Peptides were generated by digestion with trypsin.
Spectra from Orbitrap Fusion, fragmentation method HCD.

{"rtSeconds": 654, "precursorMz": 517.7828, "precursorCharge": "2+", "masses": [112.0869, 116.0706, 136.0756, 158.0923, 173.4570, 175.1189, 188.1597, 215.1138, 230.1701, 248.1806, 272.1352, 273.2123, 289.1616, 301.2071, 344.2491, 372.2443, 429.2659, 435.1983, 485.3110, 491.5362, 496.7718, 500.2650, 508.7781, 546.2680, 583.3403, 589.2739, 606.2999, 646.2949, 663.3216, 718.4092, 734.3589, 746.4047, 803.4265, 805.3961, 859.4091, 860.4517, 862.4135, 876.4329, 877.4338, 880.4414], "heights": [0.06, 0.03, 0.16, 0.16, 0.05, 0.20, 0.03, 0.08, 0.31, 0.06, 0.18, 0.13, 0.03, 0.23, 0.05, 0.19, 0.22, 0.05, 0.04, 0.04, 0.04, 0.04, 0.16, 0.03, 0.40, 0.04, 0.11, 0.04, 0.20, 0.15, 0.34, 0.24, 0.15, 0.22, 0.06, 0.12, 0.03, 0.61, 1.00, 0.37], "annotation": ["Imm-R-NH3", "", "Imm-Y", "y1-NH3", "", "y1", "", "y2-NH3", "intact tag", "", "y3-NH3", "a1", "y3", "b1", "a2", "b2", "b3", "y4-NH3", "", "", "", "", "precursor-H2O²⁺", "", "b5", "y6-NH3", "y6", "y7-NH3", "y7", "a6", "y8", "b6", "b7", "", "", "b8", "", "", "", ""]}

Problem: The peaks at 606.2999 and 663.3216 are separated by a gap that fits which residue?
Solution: A residue mass of 57.0215, that of glycine (G), matches the observed gap of 57.0217.

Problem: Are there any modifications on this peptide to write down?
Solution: Yes, it bears a TMT 6/10/11-plex tag on the N-terminus.

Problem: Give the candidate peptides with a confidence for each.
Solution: [+229.1629]-AAGPGYGGR
Est. probability: 99%
Alternative assignments: none found

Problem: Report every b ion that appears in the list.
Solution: b1, b2, b3, b5, b6, b7 and b8.